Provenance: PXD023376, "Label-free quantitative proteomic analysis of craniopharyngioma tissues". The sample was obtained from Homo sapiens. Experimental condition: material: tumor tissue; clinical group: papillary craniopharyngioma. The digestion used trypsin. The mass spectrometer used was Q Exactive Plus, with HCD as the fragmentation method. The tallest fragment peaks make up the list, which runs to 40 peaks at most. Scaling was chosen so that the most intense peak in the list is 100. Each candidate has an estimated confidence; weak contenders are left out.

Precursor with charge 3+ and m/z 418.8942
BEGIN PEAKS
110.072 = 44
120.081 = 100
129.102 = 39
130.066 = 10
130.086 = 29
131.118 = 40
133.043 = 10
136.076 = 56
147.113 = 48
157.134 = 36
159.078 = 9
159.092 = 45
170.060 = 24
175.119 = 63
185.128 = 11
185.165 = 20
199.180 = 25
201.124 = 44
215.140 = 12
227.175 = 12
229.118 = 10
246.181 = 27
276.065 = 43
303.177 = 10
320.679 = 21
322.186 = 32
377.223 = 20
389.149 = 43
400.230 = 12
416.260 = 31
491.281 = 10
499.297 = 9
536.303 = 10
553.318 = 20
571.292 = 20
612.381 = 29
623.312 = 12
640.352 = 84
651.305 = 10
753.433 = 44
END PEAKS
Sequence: LC(cam)DLLSHLQR (99%)
Calculated mass: 1253.6550 Da
Matched intensity: 36%
Cleavages seen: 9 of 9
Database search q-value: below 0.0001
Protein: Caspase recruitment domain-containing protein 19 (CARD19, Q96LW7)
Organism: Homo sapiens
Measured neutral mass: 1253.661 Da
Labelled peaks: 110.072 Imm-H | 133.043 Imm-C(cam) | 175.119 y1+ | 303.177 y2+ | 320.679 y5++ | 377.223 y6++ | 389.149 b3+ | 416.260 y3+ | 491.281 y8++ | 553.318 y4+ | 571.292 y9++ | 640.352 y5+ | 753.433 y6+